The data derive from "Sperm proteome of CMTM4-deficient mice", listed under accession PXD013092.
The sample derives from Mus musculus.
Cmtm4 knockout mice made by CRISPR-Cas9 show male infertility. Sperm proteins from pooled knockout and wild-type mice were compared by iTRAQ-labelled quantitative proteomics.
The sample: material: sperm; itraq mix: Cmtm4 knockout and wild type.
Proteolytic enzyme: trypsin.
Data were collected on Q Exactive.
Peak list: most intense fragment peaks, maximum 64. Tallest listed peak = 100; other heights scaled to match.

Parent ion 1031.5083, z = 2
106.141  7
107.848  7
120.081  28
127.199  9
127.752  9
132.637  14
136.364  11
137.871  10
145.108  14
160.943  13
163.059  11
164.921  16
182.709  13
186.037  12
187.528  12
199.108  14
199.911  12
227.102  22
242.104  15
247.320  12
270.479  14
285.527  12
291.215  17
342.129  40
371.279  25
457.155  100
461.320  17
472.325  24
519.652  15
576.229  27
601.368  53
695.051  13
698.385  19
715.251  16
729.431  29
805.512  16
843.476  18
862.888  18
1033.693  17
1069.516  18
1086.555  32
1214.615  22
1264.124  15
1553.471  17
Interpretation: [iTRAQ4plex]-ILTEQNQDQPEDDFII - fairly high
Mods: an iTRAQ 4-plex tag on the N-terminus | Monoisotopic mass: 2061.0024 Da | Precursor error: -0.2 ppm | Bond coverage: 7 of 15 | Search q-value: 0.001 | From protein: Serglycin (Srgn, P13609) | Residues: 137-152 | Species: Mus musculus | Measured neutral mass: 2061.002 Da | Order not fixed by the main ion series: I1-L2, Q7-D8, P10-I16
Peak annotations: 120.081 = immonium F, 145.108 = whole tag, 342.129 = PED internal, 371.279 = b2, 457.155 = PEDD internal, 472.325 = b3, 601.368 = b4, 729.431 = b5, 843.476 = b6, 1086.555 = b8, 1214.615 = b9